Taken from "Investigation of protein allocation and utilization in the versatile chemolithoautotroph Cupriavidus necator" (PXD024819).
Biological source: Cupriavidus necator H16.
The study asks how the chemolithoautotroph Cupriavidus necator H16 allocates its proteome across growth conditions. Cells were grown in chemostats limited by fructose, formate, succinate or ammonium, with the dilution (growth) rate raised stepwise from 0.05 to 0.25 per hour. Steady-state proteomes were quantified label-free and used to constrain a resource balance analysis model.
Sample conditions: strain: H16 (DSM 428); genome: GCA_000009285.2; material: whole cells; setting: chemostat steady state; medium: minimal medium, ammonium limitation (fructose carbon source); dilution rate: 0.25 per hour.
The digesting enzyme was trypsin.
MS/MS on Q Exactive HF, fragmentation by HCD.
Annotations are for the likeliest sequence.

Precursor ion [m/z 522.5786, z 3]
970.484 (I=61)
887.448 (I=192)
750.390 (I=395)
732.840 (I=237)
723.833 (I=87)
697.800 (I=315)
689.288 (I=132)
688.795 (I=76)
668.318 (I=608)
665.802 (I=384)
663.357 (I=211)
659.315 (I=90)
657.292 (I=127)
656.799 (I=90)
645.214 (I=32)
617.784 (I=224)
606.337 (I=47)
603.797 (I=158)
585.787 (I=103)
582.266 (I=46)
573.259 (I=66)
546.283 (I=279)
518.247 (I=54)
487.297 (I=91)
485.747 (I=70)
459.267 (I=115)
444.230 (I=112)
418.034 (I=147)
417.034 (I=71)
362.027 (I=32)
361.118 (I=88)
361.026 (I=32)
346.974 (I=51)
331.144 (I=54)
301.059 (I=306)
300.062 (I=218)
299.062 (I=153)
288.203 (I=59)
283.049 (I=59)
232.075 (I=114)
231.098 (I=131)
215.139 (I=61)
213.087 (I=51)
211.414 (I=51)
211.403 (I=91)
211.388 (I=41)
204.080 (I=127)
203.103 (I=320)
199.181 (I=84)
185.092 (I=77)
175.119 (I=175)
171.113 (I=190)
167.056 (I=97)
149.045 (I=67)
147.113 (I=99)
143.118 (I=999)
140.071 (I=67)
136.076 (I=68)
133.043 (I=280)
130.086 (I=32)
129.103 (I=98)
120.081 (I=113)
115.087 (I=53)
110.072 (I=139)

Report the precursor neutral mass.
In daltons, 1564.714, from (m/z − 1.00728) × 3.

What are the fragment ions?
120.08 (immonium F), 175.12 (y1), 203.10 (a2), 213.09 (b2-H2O), 231.10 (b2), 288.20 (y2), 487.30 (y4), 546.28 (y9++), 603.80 (y10++), 659.32 (y11-H2O++), 668.32 (y11++), 723.83 (y12-H2O++), 732.84 (y12++)

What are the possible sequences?
TEEDGFREDAQLR - 99%
Likely co-fragmented peptide: AVC(+57.02)AEM(+15.99)HSGFGNLR, 3+, precursor 522.24. Ions: 171.11 (b2), 331.14 (b3), 459.27 (y4), 606.34 (y5), 663.36 (y6), 750.39 (y7), 887.45 (y8)